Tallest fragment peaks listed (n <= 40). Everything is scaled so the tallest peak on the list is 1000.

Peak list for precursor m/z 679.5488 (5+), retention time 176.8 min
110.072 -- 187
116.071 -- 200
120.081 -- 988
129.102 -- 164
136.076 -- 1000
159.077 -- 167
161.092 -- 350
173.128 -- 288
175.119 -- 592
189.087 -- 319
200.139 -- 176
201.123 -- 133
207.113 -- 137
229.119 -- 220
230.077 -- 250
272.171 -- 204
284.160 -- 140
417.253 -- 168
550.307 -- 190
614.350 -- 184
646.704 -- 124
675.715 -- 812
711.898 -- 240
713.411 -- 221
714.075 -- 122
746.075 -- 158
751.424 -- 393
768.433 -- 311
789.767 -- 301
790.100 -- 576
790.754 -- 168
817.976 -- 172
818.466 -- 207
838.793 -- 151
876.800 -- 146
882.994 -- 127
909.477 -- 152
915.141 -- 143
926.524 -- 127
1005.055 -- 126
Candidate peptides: {"TSIDAYDNFDNISLAQRLEKHELIEFRR": "90%"}
Elemental formula: C149H233N43O48 | Source protein: Clathrin heavy chain 1 (CLTC, Q00610) | Residues: 1482-1509 | Species: Homo sapiens
Assigned peaks: y1 = 175.119 | y6^2 = 417.253 | y8^2 = 550.307 | y9^2 = 614.350 | y15^3 = 646.704 | y16^3 = 675.715 | y17^3 = 713.411 | y18^3 = 751.424 | y19^3 = 789.767 | y20^3 = 838.793 | y21^3 = 876.800 | y22^3 = 915.141 | b2 = 189.087 | b3-H2O = 284.160 | a2 = 161.092 | internal SI-CO = 173.128 | internal SI = 201.123 | internal ID = 229.119 | internal DN = 230.077 | imm(H) = 110.072 | imm(F) = 120.081 | imm(Y) = 136.076 | y19^3 isotope = 790.100

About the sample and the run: Biological source: Homo sapiens. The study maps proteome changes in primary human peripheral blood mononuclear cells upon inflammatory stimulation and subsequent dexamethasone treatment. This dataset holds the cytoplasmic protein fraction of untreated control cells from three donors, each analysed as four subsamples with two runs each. Experimental condition: material: peripheral blood mononuclear cells; treatment: untreated control; extract: cytoplasmic proteins; method: LC-MS/MS, Q Exactive. Digested with trypsin. Acquired with HCD fragmentation.